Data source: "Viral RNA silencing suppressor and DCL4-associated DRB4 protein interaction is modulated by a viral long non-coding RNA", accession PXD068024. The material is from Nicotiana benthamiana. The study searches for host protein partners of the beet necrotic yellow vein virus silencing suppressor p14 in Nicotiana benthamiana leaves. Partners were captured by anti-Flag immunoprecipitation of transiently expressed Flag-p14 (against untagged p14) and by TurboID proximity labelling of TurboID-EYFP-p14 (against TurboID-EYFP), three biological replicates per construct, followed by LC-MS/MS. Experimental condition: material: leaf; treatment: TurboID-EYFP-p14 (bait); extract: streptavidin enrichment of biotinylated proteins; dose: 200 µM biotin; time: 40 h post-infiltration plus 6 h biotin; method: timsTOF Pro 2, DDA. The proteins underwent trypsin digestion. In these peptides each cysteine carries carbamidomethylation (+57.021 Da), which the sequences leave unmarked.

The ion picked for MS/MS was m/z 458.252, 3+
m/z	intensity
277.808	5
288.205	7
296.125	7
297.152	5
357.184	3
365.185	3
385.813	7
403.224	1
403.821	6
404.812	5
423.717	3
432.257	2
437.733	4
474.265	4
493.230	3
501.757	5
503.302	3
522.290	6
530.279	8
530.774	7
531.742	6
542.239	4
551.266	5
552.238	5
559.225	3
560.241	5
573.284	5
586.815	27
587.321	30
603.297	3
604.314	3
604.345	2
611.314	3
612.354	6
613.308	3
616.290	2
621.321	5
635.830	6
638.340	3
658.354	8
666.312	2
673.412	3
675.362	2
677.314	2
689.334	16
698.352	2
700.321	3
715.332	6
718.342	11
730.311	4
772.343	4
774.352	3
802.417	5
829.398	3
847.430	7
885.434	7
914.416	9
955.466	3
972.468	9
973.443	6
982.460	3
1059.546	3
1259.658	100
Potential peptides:
* ISLGGVKDEADIR | very high, 99%
Mods: none
Chemical formula: C58H101N17O21
Theoretical neutral mass: 1371.7358 Da
Matched intensity: 47%
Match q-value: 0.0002
Observed mass: 1371.734 Da
Marked peaks: 1259.658 y12; 587.321 y11^2 13C; 586.815 y11^2; 718.342 y6; 530.279 y10^2; 288.205 y2; 621.321 y12-H2O^2; 501.757 y9^2; 474.265 y4; 700.321 y6-H2O; 1059.546 y10; 423.717 y7^2; 829.398 y7-NH3; 403.224 y3